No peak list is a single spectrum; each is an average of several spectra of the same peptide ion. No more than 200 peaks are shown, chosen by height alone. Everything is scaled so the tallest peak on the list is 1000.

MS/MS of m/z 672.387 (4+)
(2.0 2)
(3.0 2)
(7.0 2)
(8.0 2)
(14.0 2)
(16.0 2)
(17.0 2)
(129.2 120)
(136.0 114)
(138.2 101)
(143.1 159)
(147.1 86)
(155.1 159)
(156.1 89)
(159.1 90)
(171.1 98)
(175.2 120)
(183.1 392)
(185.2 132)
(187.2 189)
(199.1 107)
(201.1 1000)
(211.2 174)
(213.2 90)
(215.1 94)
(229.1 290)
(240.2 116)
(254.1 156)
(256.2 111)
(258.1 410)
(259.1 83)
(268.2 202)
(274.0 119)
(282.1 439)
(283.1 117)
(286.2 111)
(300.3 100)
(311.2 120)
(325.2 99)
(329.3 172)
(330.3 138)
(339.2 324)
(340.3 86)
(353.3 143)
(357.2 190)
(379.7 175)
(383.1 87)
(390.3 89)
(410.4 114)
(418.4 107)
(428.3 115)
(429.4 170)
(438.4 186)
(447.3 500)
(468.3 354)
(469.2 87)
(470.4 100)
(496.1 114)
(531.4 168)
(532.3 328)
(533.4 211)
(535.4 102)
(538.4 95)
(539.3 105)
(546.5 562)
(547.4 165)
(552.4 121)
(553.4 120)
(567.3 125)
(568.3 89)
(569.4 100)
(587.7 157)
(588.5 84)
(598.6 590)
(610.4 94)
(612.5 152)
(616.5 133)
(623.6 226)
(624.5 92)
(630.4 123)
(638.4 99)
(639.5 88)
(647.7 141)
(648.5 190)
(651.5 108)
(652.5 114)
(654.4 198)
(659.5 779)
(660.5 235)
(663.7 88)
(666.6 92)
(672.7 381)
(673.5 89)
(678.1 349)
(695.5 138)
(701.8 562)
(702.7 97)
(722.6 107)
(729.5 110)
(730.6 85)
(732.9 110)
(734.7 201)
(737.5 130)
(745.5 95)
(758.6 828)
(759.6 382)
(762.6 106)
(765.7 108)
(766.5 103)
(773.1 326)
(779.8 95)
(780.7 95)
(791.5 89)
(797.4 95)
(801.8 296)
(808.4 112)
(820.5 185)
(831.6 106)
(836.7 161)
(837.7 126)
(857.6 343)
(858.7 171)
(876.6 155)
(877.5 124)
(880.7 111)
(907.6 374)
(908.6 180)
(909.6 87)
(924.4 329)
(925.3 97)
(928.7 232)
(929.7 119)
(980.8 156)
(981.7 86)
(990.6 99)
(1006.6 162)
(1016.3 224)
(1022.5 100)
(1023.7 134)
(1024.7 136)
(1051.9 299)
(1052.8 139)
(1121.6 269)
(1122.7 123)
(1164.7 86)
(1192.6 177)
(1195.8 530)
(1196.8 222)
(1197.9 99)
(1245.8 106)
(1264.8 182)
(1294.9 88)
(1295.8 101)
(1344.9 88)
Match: EVAADVAALSSAHGLVPGLAVVIVGSRK, 0.99
Modifications: none
Molecular formula: C119H204N34O36
Theoretical neutral mass: 2685.5177 Da
Bond coverage: 20 of 27
Peak assignments: 147.1 (y1) | 390.3 (y3) | 447.3 (y4) | 546.5 (y5) | 659.5 (y6) | 758.6 (y7) | 857.6 (y8) | 928.7 (y9) | 1195.8 (y12) | 598.6 (y12^2) | 1294.9 (y13) | 801.8 (y16^2) | 880.7 (y18^2) | 924.4 (y19^2) | 980.8 (y20^2) | 1016.3 (y21^2) | 678.1 (y21^3) | 1051.9 (y22^2) | 701.8 (y22^3) | 773.1 (y24^3) | 229.1 (b2) | 300.3 (b3) | 1192.6 (b26^2) | 286.2 (y2-NH3) | 1023.7 (y10-H2O) | 1024.7 (y10-NH3) | 211.2 (b2-H2O) | 468.3 (b5-H2O) | 567.3 (b6-H2O) | 638.4 (b7-H2O) | 201.1 (a2) | 429.4 (y4-H2O or y8^2) | 469.2 (b5-H2O M+1) | 547.4 (y5 M+1) | 660.5 (y6 M+1) | 759.6 (y7 M+1) | 858.7 (y8 M+1) | 929.7 (y9 M+1) | 1196.8 (y12 M+1)

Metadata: The sample was taken from Zea mays. Fragmentation | HCD. Low-resolution MS/MS; allow 0.5 m/z on fragment masses.